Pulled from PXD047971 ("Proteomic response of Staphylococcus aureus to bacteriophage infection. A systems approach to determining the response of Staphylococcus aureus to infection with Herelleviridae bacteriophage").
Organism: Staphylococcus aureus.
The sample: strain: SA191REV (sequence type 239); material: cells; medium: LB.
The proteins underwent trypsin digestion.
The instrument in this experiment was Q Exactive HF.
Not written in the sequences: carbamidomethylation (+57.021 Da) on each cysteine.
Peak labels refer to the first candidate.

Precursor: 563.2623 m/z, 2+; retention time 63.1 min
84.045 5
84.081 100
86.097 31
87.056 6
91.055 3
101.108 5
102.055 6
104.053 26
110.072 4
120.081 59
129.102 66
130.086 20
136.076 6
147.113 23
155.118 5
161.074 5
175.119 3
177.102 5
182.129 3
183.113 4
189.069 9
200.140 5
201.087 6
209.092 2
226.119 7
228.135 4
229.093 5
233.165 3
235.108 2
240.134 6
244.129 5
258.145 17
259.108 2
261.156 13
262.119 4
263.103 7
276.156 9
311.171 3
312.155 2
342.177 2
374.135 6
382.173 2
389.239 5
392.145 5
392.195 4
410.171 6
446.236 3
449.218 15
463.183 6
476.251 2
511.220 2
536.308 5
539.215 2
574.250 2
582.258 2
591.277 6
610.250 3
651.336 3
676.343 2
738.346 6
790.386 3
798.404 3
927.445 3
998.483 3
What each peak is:
* 84.081 = imm(K-NH3)
* 86.097 = imm(L/I)
* 87.056 = imm(N)
* 101.108 = imm(K)
* 104.053 = imm(M)
* 120.081 = imm(F)
* 129.102 = y1-H2O
* 130.086 = y1-NH3
* 147.113 = y1
* 161.074 = a2
* 189.069 = b2
* 244.129 = y2-NH3
* 261.156 = y2
* 342.177 = internal-NNI
* 392.195 = y3
* 449.218 = y4
* 676.343 = y6
* 790.386 = y7
Leading candidate: MGFNNIGMNK (very high, 99%)
Modified residues: none
Elemental formula: C47H76N14O14S2
Monoisotopic mass: 1124.5107 Da
Backbone bonds with an ion: 7 of 9
Neutral mass: 1124.510 Da
Residues whose order the peaks leave open: M1-G2, N5-I6
Likely interfering peptide: KAEFDFIEK/2 at m/z 563.79, with b2 200.140, y2 276.156, y3 389.239, b4 476.251, y4 536.308, b5 591.277, y5 651.336, b6 738.346, y6 798.404, y7 927.445, y8 998.483